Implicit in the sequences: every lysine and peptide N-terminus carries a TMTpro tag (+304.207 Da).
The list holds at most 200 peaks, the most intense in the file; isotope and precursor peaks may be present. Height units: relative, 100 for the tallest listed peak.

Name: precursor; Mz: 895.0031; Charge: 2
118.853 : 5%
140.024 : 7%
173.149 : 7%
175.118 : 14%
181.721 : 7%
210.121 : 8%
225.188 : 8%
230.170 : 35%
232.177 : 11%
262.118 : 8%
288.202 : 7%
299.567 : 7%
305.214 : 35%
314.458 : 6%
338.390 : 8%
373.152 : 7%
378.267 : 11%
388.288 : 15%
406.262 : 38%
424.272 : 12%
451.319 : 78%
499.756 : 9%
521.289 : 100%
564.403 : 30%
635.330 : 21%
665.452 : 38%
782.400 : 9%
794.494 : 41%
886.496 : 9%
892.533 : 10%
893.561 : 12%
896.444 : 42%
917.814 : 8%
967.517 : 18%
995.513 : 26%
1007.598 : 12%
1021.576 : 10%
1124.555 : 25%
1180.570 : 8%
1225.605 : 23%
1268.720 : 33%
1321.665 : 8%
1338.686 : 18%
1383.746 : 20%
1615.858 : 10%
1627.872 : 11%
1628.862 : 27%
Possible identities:
* TN[Deamidated]NFNVETLK | 99%
Chemical formula: C67[13C]14H131N15[15N]4O25
Mass error: +0.1 ppm
Bonds covered: 8 of 9
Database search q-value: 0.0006
Order taken from the database: N5-V6
Assigned peaks:
* 521.289 = b2
* 451.319 = y1
* 794.494 = y4
* 665.452 = y3
* 406.262 = b1
* 305.214 = whole tag
* 1268.720 = y8
* 564.403 = y2
* 995.513 = b6
* 1124.555 = b7
* 1225.605 = b8
* 635.330 = b3
* 1383.746 = y9
* 1338.686 = b9
* 967.517 = a6
* 1007.598 = y6
* 378.267 = a1
* 782.400 = b4
* 886.496 = prec-NH3++
* 1321.665 = b9-NH3
* 262.118 = int NF

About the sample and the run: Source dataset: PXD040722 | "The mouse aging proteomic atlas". The sample is from Mus musculus. Sample conditions: strain: C57BL/6J; genotype: wild type; mixed in run: ages 6, 15, 24 and 30 months. The enzyme used for digestion was trypsin. Instrument of acquisition: Orbitrap Fusion Lumos.